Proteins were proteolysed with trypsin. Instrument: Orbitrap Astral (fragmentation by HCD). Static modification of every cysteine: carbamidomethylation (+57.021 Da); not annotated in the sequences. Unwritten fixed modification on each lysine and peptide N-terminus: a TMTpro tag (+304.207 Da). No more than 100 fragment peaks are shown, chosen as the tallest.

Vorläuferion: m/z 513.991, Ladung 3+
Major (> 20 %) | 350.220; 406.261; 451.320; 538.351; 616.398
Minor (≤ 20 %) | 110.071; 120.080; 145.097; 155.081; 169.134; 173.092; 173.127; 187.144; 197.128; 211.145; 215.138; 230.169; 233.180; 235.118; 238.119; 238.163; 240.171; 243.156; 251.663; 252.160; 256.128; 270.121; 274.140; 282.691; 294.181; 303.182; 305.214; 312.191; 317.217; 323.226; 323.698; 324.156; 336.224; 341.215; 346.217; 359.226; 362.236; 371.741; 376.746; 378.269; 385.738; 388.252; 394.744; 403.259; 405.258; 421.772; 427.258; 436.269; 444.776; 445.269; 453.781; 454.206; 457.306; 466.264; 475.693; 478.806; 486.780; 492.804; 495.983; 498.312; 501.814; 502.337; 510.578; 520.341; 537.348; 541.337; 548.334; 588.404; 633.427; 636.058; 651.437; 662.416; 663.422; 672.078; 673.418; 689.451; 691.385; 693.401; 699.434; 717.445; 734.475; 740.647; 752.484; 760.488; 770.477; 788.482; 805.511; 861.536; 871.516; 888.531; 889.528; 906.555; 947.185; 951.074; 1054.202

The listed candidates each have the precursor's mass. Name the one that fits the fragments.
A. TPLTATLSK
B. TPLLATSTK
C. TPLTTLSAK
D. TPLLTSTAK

TPLTATLSK, candidate A.

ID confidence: very strong, 99%
Annotation: y2 = 538.351, b1 = 406.261, b3 = 616.398, y1 = 451.320, b4 = 717.445, b4-H2O = 699.434, b6-H2O = 871.516, y3 = 651.437, b5 = 788.482, internal TAT-H2O = 256.128, internal LT-CO = 187.144, tag ion = 305.214, y4 = 752.484, a3 = 588.404, y3-H2O = 633.427, b6 = 889.528, internal TA-H2O = 155.081, internal PLT-H2O = 294.181, internal TA-CO = 145.097, internal TA = 173.092, b5-H2O = 770.477, internal LT-H2O = 197.128, y4-H2O = 734.475, internal PLT = 312.191, internal LT = 215.138, y5-H2O++ = 403.259, y2-H2O = 520.341, y5-H2O = 805.511, internal TAT = 274.140, a5 = 760.488, y3-H2O++ = 317.217, internal PL = 211.145, a4 = 689.451, y6-H2O = 906.555, a6 = 861.536, y6-H2O++ = 453.781, a1 = 378.269, y4++ = 376.746